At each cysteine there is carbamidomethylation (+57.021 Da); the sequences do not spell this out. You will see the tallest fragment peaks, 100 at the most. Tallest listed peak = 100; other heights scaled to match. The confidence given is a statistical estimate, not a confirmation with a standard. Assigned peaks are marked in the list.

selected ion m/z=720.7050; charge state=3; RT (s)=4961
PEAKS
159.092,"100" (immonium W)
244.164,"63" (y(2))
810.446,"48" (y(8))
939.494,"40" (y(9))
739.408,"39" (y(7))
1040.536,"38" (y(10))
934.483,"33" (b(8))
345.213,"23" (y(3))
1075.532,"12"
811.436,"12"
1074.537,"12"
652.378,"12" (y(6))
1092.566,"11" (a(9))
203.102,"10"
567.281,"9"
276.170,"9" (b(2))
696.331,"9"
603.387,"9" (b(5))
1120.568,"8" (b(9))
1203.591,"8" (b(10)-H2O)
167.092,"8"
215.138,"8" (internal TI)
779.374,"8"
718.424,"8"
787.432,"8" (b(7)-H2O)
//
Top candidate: KFTILDSEWTEASGHLTPK
Conf.: 99%
Calculated mass: 2159.0899 Da | Mass error: +1.5 ppm | Share of listed intensity explained: 84% | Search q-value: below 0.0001 | Stretches of unproven order: K1-F2, T3-L5, D6-E8, G14-L16, P18-K19

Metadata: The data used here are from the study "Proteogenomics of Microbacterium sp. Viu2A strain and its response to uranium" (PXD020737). Sampled organism(s): Microbacterium sp. The sample: strain: Viu2A. Digested with trypsin. The instrument used was Q Exactive HF.